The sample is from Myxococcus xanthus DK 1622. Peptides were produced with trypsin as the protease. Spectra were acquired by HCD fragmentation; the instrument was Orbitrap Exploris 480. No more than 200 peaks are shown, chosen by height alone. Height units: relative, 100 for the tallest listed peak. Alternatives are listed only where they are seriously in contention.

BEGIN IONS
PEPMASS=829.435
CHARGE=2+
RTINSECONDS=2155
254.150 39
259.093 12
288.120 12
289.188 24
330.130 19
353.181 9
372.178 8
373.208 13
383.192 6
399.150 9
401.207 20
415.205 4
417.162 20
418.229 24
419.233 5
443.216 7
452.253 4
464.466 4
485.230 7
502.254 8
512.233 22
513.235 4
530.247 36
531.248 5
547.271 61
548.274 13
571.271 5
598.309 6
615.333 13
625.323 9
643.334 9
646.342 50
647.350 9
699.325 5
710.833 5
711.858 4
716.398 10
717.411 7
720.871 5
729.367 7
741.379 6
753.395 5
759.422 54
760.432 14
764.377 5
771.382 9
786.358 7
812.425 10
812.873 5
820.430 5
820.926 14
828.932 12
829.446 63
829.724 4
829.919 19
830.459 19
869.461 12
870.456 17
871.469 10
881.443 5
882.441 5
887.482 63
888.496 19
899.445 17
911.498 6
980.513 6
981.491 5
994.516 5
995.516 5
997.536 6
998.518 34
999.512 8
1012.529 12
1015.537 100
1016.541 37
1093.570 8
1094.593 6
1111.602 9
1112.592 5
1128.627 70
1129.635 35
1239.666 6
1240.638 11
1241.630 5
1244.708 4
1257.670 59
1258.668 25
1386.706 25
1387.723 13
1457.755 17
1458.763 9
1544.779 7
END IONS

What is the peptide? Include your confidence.
LSAEELQQLVEEAAK
P(correct): 99%

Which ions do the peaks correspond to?
254.15 is b3-H2O, 259.09 is int. EE, 288.12 is int. SAE, 289.19 is y3, 330.13 is int. AEE, 372.18 is int. EEL, 373.21 is a4, 383.19 is b4-H2O, 401.21 is b4, 417.16 is int. SAEE, 418.23 is y4, 419.23 is y4 M+1, 443.22 is int. AEEL, 502.25 is a5, 512.23 is b5-H2O, 513.24 is b5-H2O M+1, 530.25 is b5, 531.25 is b5 M+1, 547.27 is y5, 548.27 is y5 M+1, 615.33 is a6, 625.32 is b6-H2O, 643.33 is b6, 646.34 is y6, 647.35 is y6 M+1, 720.87 is y13-NH3^2+, 729.37 is y13^2+, 759.42 is y7, 760.43 is y7 M+1, 764.38 is y14-NH3^2+, 771.38 is b7, 820.43 is parent-H2O^2+, 820.93 is parent-NH3^2+, 869.46 is y8-H2O, 870.46 is y8-NH3, 881.44 is b8-H2O, 882.44 is b8-H2O M+1, 887.48 is y8, 899.45 is b8, 994.52 is b9-H2O, 995.52 is b9-NH3, 997.54 is y9-H2O, 998.52 is y9-NH3, 1012.53 is b9, 1015.54 is y9, 1016.54 is y9 M+1, 1093.57 is b10-H2O, 1111.60 is b10, 1128.63 is y10, 1129.64 is y10 M+1, 1239.67 is y11-H2O, 1240.64 is b11, 1257.67 is y11, 1258.67 is y11 M+1, 1386.71 is y12, 1457.76 is y13, 1458.76 is y13 M+1, 1544.78 is y14

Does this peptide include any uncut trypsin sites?
No missed sites.

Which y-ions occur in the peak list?
y3, y4, y5, y6, y7, y8, y9, y10, y11, y12, y13 and y14.

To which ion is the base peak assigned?
The peak at m/z 1015.537 belongs to y9, i.e. the last 9 residues (QQLVEEAAK), charge 1+.